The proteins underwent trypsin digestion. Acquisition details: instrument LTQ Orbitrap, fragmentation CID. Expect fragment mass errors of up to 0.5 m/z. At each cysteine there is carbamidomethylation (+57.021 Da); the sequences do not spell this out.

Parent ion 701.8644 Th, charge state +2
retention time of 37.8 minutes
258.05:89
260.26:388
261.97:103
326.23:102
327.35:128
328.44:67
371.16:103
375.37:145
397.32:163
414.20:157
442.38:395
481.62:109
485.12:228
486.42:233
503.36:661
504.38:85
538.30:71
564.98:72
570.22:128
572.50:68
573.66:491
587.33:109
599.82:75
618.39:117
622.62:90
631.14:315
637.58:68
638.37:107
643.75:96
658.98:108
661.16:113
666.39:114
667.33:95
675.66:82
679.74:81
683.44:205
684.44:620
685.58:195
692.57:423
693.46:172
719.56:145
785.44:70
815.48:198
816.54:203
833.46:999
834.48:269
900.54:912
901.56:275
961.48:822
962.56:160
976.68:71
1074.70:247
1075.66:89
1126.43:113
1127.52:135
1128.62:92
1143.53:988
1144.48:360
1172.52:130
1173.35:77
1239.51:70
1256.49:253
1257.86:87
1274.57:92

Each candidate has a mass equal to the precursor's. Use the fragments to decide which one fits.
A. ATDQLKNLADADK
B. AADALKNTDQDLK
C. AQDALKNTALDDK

B. b and y ions that find a matching peak: 4 for A, 21 for B and 4 for C.

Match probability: 0.99
Fragment ions: 260.26 = y2, 375.37 = y3, 503.36 = y4, 618.39 = y5, 719.56 = y6, 833.46 = y7, 961.48 = y8, 1074.70 = y9, 573.66 = y10^2+, 631.14 = y11^2+, 258.05 = b3, 442.38 = b5, 684.44 = b7, 785.44 = b8, 900.54 = b9, 1143.53 = b11, 572.50 = b11^2+, 815.48 = y7-H2O, 1239.51 = b12-NH3, 414.20 = a5, 666.39 = b7-H2O or y12^2+, 692.57 = p-H2O^2+, 504.38 = y4 13C, 685.58 = b7 13C, 834.48 = y7 13C, 901.56 = b9 13C, 962.56 = y8 13C, 1075.66 = y9 13C, 1144.48 = b11 13C